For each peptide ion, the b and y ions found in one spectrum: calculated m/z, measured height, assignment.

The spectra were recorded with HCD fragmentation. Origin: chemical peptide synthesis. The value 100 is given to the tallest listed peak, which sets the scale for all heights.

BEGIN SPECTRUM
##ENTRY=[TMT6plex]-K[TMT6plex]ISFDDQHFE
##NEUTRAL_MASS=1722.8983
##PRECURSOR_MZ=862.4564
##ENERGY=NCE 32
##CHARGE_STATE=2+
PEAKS
[148.060,3] = y(1)
[295.129,12] = y(2)
[432.188,35] = y(3)
[525.323,26] = b(5)^2
[560.246,6] = y(4)
[582.837,100] = b(6)^2
[587.428,33] = b(1)
[646.866,98] = b(7)^2
[675.273,7] = y(5)
[700.512,16] = b(2)
[715.396,85] = b(8)^2
[787.544,5] = b(3)
[788.930,20] = b(9)^2
[934.613,5] = b(4)
[1049.640,23] = b(5)
[1164.667,54] = b(6)
[1292.725,47] = b(7)
END SPECTRUM

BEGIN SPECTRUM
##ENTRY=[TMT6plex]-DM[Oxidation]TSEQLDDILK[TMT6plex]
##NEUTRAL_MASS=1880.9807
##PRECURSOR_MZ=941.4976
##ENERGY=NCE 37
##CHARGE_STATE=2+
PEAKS
[345.197,55] = b(1)
[376.276,100] = y(1)
[489.360,55] = y(2)
[492.233,8] = b(2)
[593.280,6] = b(3)
[602.444,69] = y(3)
[680.312,4] = b(4)
[717.471,45] = y(4)
[809.355,8] = b(5)
[832.498,16] = y(5)
[937.413,7] = b(6)
[945.582,12] = y(6)
[1050.497,2] = b(7)
[1073.640,8] = y(7)
[1165.524,4] = b(8)
[1202.683,4] = y(8)
[1280.551,8] = b(9)
[1289.715,11] = y(9)
[1390.763,3] = y(10)
[1393.635,1] = b(10)
END SPECTRUM

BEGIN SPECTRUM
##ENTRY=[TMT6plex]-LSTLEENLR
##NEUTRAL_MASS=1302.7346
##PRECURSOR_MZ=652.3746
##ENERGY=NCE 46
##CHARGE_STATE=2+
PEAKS
[175.119,100] = y(1)
[266.148,5] = y(4)^2
[288.203,16] = y(2)
[343.254,44] = b(1)
[402.246,21] = y(3)
[430.286,34] = b(2)
[531.334,47] = b(3)
[644.418,22] = b(4)
[660.331,4] = y(5)
[773.461,17] = b(5)
[902.503,7] = b(6)
[961.495,3] = y(8)
[1016.546,3] = b(7)
[1129.630,3] = b(8)
END SPECTRUM

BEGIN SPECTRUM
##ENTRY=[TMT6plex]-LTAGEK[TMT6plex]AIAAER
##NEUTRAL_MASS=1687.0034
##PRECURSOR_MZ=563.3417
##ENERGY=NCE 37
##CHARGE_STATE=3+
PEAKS
[175.119,100] = y(1)
[304.162,4] = y(2)
[343.254,33] = b(1)
[375.199,5] = y(3)
[444.302,19] = b(2)
[446.236,14] = y(4)
[494.311,24] = y(7)^2
[515.339,17] = b(3)
[529.834,46] = b(6)^2
[558.832,4] = y(8)^2
[559.320,11] = y(5)
[565.353,100] = b(7)^2
[572.361,9] = b(4)
[587.343,21] = y(9)^2
[621.895,70] = b(8)^2
[622.862,27] = y(10)^2
[630.357,15] = y(6)
[657.413,68] = b(9)^2
[673.385,90] = y(11)^2
[692.932,47] = b(10)^2
[701.403,15] = b(5)
[757.453,85] = b(11)^2
[987.615,4] = y(7)
[1173.679,8] = y(9)
[1244.716,4] = y(10)
[1345.764,4] = y(11)
END SPECTRUM

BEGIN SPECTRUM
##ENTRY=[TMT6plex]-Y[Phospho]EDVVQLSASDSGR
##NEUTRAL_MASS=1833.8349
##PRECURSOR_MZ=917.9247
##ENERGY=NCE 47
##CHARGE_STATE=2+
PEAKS
[175.119,48] = y(1)
[232.140,12] = y(2)
[319.172,100] = y(3)
[434.199,6] = y(4)
[473.200,20] = b(1)
[521.231,6] = y(5)
[592.269,4] = y(6)
[602.242,12] = b(2)
[679.301,6] = y(7)
[717.269,100] = b(3)
[792.385,4] = y(8)
[816.338,27] = b(4)
[915.406,12] = b(5)
[920.443,4] = y(9)
[1019.512,2] = y(10)
[1043.465,3] = b(6)
[1118.580,4] = y(11)
END SPECTRUM